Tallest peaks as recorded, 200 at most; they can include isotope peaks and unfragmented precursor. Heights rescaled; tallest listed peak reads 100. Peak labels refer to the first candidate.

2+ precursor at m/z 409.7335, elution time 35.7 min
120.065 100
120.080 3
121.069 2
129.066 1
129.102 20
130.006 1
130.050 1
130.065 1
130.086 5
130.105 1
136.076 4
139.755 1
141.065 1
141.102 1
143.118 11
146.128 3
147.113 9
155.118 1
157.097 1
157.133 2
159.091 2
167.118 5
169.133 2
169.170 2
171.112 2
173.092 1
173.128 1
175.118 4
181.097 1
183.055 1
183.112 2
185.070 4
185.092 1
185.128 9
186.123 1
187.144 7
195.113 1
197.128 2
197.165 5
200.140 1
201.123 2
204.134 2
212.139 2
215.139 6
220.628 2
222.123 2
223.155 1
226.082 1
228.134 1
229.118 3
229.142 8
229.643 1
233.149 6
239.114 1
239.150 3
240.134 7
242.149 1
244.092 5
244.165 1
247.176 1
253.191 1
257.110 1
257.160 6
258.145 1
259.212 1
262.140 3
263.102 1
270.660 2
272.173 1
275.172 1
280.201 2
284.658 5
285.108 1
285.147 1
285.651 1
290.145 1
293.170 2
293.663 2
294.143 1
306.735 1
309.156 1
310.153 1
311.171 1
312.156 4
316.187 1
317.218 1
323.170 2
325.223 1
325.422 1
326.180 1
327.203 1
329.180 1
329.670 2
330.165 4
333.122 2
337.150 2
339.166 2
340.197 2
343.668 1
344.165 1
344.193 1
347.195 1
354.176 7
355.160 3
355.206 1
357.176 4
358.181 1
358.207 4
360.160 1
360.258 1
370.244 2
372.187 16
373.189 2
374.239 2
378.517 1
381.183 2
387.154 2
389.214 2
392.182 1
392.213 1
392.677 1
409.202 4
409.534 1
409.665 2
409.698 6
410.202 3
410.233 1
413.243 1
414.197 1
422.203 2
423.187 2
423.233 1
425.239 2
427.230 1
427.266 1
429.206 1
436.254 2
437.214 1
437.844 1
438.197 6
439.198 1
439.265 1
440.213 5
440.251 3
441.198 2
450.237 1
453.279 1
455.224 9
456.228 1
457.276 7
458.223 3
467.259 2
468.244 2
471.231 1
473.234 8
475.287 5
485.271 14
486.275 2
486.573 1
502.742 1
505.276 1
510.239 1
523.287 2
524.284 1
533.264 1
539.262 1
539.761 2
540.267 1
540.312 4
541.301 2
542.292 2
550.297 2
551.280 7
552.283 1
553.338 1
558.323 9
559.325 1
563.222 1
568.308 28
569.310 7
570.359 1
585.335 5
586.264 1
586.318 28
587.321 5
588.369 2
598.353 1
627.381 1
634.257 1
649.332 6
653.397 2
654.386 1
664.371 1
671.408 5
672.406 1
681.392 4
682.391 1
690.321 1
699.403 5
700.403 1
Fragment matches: 120.07 is y1 | 233.15 is y2 | 257.16 is b2 | 372.19 is b3 | 485.27 is b4 | 586.32 is b5 | 293.66 is b5^2 | 699.40 is b6 | 215.14 is y2-H2O | 316.19 is y3-H2O | 239.15 is b2-H2O | 240.13 is b2-NH3 | 354.18 is b3-H2O | 355.16 is b3-NH3 | 467.26 is b4-H2O | 468.24 is b4-NH3 | 568.31 is b5-H2O | 284.66 is b5-H2O^2 | 285.15 is b5-NH3^2 | 681.39 is b6-H2O | 344.19 is a3 | 457.28 is a4 | 558.32 is a5 | 671.41 is a6 | 201.12 is int. DI-CO | 229.12 is int. DI | 244.09 is int. QD | 312.16 is int. DIT-H2O | 330.17 is int. DIT | 357.18 is int. QDI | 458.22 is int. QDIT | 121.07 is y1 isotope | 358.18 is int. QDI isotope | 373.19 is b3 isotope | 486.28 is b4 isotope | 559.33 is a5 isotope | 569.31 is b5-H2O isotope | 587.32 is b5 isotope | 672.41 is a6 isotope | 682.39 is b6-H2O isotope | 700.40 is b6 isotope
Likeliest peptide: KQDITIT (prob. 95%)
Modifications: none; Formula: C35H63N9O13; Mass error: -2.5 ppm; Share of listed intensity explained: 49%; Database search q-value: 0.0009; Measured neutral mass: 817.452 Da; Cleavage: one end was not made by the enzyme

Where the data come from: Species: Marchantia polymorpha. Peptides were produced with trypsin as the protease. The spectra come from Orbitrap Exploris 480, and fragmentation was by HCD.